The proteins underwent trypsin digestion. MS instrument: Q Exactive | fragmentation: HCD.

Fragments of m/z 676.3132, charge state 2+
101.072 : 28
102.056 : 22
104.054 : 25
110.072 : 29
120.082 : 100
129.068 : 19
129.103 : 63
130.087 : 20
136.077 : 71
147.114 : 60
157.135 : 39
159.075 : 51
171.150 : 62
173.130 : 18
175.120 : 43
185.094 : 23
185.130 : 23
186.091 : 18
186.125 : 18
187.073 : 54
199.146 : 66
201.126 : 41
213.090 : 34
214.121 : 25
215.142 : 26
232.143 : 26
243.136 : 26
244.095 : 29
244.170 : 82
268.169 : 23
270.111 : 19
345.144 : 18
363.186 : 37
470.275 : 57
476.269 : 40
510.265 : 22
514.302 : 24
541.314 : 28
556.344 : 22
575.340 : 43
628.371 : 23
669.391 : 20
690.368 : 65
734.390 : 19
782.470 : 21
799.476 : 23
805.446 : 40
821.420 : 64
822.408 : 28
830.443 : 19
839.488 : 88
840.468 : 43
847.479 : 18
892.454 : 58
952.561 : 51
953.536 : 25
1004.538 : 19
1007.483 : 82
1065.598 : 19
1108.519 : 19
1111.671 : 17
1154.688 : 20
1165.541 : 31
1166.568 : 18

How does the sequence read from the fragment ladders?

At charge 2+, a precursor m/z of 676.3132 gives a neutral mass of 1350.612 Da.

Stepping through the y ions from the C-terminus, beginning from water plus a proton (19.018):
y1 175.120: +156.102 = R
y2 232.143: +57.023 = G
y3 363.186: +131.043 = M
y4 476.269: +113.083 = L/I
y5 575.340: +99.071 = V
y6 690.368: +115.028 = D
y7 821.420: +131.052 = M
y8 892.454: +71.034 = A
y9 1007.483: +115.029 = D
y10 1108.519: +101.036 = T
y11 1165.541: +57.022 = G
From the final y ion to the whole peptide (MH+): 186.08 = a gap, perhaps W, or A + D, or E + G

b series read N-terminus first; origin at a proton (1.007):
b(n) 187.073: +186.066 = a gap, perhaps W, or A + D, or E + G
b(n) 244.095: +57.022 = G
b(n) 345.144: +101.049 = T

Sequence with mass gaps: [186.066 Da]GTDAMDVLMGR. L is written for L/I.

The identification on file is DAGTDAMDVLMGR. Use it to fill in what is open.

186.066 Da is DA, whose residues add up to 186.064.
The whole peptide comes to 1350.591 Da, against 1350.612 measured.

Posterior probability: 0.99
Annotation: [(175.120, "y1"), (232.143, "y2"), (363.186, "y3"), (476.269, "y4"), (575.340, "y5"), (690.368, "y6"), (821.420, "y7"), (892.454, "y8"), (1007.483, "y9"), (1108.519, "y10"), (1165.541, "y11"), (187.073, "b2"), (244.095, "b3"), (345.144, "b4"), (159.075, "a2"), (104.054, "immonium M")]